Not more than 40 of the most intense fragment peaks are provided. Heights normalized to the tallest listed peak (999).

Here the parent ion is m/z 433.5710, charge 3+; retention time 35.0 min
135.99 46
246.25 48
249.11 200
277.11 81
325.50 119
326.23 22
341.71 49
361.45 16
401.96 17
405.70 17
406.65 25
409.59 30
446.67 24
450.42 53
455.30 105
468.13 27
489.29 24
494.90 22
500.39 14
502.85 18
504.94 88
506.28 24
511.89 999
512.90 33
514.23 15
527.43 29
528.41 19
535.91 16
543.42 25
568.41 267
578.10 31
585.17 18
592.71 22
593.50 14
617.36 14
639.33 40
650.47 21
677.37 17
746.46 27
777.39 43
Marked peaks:
246.25  y2
249.11  a2
277.11  b2
455.30  y7++
489.29  y4
511.89  y8++
527.43  b8++
617.36  y5
746.46  y6
Possible sequences:
1. YLLYEKNEVK (99%)
Mods: none
Elemental formula: C61H95N13O18
Calculated mass: 1297.6918 Da
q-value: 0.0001
Order taken from the database: Y1-L2, N7-E8, V9-K10

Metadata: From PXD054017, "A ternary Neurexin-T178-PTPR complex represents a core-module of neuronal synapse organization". The study's record names Mus musculus and Rattus norvegicus. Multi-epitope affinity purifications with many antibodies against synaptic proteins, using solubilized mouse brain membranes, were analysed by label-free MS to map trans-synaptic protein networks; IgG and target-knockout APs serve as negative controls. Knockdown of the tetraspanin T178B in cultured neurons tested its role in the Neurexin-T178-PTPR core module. Sample details: material: brain membrane fraction; genotype: NRX3 knockout; treatment: affinity purification with anti-NRX3; method: Orbitrap Elite, CID top10. Proteolysis was carried out with trypsin. Dissociation method: CID. Fragments were measured at unit resolution, so match them within 0.5 m/z.